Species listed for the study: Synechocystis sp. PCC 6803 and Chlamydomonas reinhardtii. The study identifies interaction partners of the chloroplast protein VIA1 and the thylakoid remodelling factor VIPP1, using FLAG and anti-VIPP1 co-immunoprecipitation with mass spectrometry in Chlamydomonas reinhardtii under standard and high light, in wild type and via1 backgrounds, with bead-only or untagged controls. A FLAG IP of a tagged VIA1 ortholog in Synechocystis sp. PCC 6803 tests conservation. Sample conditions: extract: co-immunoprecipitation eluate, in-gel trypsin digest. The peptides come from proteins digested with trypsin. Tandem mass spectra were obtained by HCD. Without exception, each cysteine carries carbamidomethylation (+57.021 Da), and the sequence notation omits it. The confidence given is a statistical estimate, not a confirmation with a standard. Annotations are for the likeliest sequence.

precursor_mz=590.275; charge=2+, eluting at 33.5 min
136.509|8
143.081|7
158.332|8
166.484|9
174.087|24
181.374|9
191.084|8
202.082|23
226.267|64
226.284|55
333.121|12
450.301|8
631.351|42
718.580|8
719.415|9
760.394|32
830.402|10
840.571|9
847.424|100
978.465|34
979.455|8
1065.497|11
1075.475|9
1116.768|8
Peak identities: 847.424 y7, 631.351 y5, 978.465 y8, 760.394 y6, 174.087 a2, 202.082 b2, 333.121 b3, 1065.497 y9, 830.402 y7-17
Matches:
#1 NSMSESLQQR 99%
Mods: none; Formula: C45H78N16O19S; Calculated monoisotopic mass: 1178.5350 Da; Intensity explained: 56%; Cleavages seen: 5 of 9; Source protein: AAA+ ATPase domain-containing protein (CHLRE_17g720050v5, A8J6C7); Protein positions: 598-607; Stretches of unproven order: S6-R10